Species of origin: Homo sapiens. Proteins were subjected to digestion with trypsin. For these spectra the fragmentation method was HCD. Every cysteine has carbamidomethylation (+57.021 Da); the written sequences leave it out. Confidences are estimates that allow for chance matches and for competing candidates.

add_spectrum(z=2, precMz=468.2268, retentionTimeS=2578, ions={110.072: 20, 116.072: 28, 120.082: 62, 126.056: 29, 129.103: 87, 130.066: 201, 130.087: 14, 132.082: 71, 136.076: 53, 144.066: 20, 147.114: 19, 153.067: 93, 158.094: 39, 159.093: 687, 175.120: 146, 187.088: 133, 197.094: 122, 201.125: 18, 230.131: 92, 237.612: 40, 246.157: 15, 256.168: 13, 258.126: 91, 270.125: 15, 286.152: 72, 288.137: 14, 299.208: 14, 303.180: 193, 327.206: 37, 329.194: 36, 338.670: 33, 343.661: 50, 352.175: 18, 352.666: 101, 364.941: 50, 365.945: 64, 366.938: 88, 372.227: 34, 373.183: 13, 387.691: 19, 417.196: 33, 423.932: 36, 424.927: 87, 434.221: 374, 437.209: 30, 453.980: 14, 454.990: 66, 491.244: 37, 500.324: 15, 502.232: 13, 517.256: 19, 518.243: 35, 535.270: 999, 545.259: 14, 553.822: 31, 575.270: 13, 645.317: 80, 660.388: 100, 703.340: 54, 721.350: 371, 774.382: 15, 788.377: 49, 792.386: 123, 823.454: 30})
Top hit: [Acetyl]-TAWTMGAR
Confidence in the match: high
Modifications: acetylation on the N-terminus
Elemental formula: C40H62N12O12S
Monoisotopic mass: 934.4331 Da
Error: +6.4 ppm
Matched intensity: 66%
Protein's organism: Homo sapiens
Order not shown by the fragments: none
Annotated peaks:
| m/z | ion |
|---|---|
| 116.072 | a1 |
| 144.066 | b1 |
| 158.094 | y1-NH3 |
| 159.093 | imm(W) |
| 175.120 | y1 |
| 197.094 | b2-H2O |
| 230.131 | internal-AW-CO |
| 246.157 | y2 |
| 258.126 | internal-AW |
| 270.125 | internal-WT-H2O |
| 286.152 | y3-NH3 |
| 288.137 | internal-WT |
| 303.180 | y3 |
| 352.175 | y6-H2O++ |
| 352.666 | y6-NH3++ |
| 387.691 | y7-H2O++ |
| 417.196 | y4-NH3 |
| 434.221 | y4 |
| 502.232 | b4 |
| 517.256 | y5-H2O |
| 518.243 | y5-NH3 |
| 535.270 | y5 |
| 703.340 | y6-H2O |
| 721.350 | y6 |
| 774.382 | y7-H2O |
| 792.386 | y7 |